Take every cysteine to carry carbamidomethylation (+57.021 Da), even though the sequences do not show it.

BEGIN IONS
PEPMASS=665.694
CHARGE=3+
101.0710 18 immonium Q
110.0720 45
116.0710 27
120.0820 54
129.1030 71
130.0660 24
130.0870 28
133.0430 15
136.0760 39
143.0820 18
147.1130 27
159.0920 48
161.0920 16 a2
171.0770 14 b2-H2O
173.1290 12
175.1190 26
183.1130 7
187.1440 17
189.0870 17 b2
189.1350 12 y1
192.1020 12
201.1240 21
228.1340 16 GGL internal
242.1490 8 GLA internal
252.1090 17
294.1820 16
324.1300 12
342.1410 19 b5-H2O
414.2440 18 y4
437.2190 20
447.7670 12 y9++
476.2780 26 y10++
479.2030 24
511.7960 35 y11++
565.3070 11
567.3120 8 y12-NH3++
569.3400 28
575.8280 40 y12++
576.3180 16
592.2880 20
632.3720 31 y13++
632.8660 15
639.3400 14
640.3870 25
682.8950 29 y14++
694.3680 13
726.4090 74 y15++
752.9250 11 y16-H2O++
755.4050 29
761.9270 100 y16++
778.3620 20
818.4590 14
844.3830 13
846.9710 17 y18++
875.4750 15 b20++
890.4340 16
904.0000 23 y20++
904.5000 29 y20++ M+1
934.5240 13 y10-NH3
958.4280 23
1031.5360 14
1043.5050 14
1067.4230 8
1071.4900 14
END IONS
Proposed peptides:
1. STGGGLASTLQAGPGVARPAGR[Methyl] (confidence 0.50)
2. STGGGLASTLQAGPGVAR[Methyl]PAGR (confidence 0.35)
Protein: Sm protein B (NCU02508, Q7SHV3) | Protein positions: 110-131 | Protein's organism: Neurospora crassa | Observed mass: 1994.060 Da

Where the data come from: The sample comes from Neurospora crassa. Sample details: strain: FGSC 2489; genotype: wild type; medium: Vogel's salts, pre-grown on 2% sucrose; treatment: D-xylose; dose: 2 mM; time: 2 minute. Proteins were cut into peptides with trypsin. The instrument in this experiment was Q Exactive.